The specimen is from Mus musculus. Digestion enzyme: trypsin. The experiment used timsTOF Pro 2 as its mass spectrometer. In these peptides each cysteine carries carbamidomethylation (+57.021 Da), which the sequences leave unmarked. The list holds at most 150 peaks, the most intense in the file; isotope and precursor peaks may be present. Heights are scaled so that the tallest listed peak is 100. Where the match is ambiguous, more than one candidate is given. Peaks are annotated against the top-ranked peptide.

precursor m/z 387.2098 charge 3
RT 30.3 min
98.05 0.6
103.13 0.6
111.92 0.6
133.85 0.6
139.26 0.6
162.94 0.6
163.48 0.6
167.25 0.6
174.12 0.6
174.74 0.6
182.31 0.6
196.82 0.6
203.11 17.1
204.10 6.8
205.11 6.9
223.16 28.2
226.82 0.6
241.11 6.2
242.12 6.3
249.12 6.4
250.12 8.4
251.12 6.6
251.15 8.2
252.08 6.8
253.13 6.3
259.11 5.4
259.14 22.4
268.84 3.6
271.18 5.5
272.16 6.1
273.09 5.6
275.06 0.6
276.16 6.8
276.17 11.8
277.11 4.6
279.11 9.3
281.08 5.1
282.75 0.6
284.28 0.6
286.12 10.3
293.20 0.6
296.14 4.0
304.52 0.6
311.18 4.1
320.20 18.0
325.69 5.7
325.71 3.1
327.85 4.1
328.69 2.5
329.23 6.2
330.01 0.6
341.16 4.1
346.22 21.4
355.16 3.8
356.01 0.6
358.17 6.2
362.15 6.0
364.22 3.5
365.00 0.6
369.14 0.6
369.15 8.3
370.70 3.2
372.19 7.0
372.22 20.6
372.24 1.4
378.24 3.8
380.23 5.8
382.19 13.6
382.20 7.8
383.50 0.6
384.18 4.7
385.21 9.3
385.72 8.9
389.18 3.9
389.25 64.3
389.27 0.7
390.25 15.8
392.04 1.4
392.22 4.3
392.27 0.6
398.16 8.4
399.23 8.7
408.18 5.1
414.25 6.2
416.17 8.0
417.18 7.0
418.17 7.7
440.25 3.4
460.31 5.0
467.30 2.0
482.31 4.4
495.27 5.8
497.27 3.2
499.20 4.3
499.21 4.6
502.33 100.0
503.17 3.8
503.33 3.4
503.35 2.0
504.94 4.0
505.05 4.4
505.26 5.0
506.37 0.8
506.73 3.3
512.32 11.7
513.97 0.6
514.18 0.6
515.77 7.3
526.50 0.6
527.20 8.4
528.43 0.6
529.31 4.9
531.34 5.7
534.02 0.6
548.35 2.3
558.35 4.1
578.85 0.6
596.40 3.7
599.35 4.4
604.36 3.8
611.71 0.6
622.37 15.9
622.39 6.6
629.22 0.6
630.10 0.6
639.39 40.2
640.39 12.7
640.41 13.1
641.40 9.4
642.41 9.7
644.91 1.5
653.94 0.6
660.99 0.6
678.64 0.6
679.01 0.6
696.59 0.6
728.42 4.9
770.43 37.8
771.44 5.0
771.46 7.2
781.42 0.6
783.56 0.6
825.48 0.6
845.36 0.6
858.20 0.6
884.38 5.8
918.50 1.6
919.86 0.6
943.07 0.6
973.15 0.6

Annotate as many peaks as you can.
y2 = 276.17, y3 = 389.25, y4 = 502.33, y5 = 639.39, y5^2+ = 320.20, y6 = 770.43, y2-17 = 259.14, y3-17 = 372.22, y5-17 = 622.37, b3-18 = 372.19, y3 isotope = 390.25, y5 isotope = 640.39, y5 2nd isotope = 641.40, y6 isotope = 771.44

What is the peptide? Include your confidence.
LEFMHILTR, 0.99

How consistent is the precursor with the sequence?
The mass error is -12.4 ppm, as the calculated m/z is 387.2146.